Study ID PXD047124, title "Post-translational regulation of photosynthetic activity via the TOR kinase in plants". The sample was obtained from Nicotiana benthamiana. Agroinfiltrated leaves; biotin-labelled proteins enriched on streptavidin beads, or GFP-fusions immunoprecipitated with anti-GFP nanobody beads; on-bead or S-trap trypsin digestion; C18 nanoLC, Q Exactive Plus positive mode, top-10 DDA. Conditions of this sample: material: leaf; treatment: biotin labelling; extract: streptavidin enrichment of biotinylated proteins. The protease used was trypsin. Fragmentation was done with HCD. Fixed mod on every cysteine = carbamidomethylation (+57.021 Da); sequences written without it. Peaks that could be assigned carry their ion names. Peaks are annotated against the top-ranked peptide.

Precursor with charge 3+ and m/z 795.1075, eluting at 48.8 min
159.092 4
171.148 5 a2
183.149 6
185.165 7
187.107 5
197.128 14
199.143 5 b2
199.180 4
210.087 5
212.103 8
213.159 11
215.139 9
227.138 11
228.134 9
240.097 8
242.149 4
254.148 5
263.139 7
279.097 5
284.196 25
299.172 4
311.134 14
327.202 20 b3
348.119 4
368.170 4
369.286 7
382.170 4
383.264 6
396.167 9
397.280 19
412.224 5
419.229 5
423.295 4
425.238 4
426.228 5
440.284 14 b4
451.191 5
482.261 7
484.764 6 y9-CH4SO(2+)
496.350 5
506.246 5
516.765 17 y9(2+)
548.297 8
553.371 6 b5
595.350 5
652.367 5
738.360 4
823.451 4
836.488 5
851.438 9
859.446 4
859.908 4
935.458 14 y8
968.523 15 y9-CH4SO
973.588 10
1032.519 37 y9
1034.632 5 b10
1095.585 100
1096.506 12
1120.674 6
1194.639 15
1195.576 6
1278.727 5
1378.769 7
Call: VVQIIGPVLDVAFPPGKM[Oxidation]PNIY
ID confidence: 55%
Close rivals: VVQIIGPVLDVAFPP[Oxidation]GKMPNIY, probability 30%
Same sequence; the site is what is uncertain.
Observed mass: 2382.301 Da